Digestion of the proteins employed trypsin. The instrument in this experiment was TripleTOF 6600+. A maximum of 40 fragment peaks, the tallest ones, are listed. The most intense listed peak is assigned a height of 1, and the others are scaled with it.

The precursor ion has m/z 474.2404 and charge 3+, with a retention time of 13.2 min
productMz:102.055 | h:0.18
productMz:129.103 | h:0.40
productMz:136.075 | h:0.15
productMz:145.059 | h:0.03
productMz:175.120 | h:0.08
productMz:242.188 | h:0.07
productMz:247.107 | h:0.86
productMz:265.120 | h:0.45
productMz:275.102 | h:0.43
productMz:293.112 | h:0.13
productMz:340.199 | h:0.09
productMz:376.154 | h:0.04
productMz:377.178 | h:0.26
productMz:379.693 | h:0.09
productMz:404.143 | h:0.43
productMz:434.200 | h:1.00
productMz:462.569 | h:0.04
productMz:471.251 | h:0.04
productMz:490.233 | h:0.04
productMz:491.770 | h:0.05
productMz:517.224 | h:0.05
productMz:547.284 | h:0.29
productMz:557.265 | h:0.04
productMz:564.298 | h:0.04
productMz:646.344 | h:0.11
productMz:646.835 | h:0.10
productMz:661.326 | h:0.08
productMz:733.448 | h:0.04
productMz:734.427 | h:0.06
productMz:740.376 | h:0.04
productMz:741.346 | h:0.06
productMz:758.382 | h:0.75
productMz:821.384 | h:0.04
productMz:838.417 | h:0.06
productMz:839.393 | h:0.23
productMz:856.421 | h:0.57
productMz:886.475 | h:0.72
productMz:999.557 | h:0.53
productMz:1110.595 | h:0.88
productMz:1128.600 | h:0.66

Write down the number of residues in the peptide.
It has 12 residues.

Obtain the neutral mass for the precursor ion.
The m/z less the proton mass (1.00728), all multiplied by 3, is 1419.699 Da.

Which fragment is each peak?
y1 175.120; y3 377.178; y4 434.200; y5 547.284; y6 661.326; y7 758.382; y7²⁺ 379.693; y8 886.475; y9 999.557; y10 1128.600; b2 293.112; y7-H2O 740.376; y7-NH3 741.346; y9-NH3²⁺ 491.770; y10-H2O 1110.595; b2-H2O 275.102; b3-H2O 404.143; b4-H2O 517.224; b7-H2O 856.421; a1 102.055; a2 265.120; LK internal 242.188; KPN internal 340.199; imm(Y) 136.075

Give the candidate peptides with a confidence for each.
1. EYELKPNIGSDR - 0.99

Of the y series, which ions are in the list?
y1, y3, y4, y5, y6, y7, y8, y9 and y10.